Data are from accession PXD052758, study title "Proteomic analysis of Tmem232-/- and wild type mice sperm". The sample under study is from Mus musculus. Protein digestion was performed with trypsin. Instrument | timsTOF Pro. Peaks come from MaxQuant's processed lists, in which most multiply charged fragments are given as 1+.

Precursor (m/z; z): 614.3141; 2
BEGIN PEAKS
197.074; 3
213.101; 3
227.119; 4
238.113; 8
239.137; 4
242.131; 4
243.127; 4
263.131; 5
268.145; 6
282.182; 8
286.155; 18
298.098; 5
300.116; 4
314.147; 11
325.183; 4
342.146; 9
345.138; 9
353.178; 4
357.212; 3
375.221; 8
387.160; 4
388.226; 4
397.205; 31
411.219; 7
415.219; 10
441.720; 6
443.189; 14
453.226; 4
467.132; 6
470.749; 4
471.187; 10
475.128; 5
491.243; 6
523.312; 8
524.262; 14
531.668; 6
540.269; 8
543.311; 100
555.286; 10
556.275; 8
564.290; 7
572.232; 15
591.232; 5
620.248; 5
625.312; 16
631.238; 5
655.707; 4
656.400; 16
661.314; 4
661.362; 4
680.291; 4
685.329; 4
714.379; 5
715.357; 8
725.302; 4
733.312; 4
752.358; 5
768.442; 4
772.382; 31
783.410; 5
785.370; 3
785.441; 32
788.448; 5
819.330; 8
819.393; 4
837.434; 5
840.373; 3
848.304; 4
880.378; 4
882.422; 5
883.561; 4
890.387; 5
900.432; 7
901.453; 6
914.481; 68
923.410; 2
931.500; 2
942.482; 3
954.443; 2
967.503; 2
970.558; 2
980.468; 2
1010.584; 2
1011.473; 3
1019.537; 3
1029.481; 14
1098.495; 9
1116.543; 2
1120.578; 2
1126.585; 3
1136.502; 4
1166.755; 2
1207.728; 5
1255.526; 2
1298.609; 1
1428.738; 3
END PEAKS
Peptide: [Delta:H(2)C(2)]-TWEEIPALDK
Est. probability: 0.85
Alternative assignments: none
Modified residues: an acetaldehyde adduct on the N-terminus
Calculated monoisotopic mass: 1226.6183 Da
Error: -3.8 ppm
Intensity explained: 43%
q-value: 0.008
Protein: Maltose/maltodextrin-binding periplasmic protein (malE, P0AEX9)
Measured neutral mass: 1226.614 Da
Residues whose order the peaks leave open: T1-W2, P6-A7, L8-K10
Peak labels: 282.182 int. IPA | 286.155 a2 | 314.147 b2 | 357.212 y3-H2O | 375.221 y3 | 397.205 int. PALD | 411.219 int. EIPA | 443.189 b3 | 543.311 y5 | 572.232 b4 | 656.400 y6 | 685.329 b5 | 785.441 y7 | 914.481 y8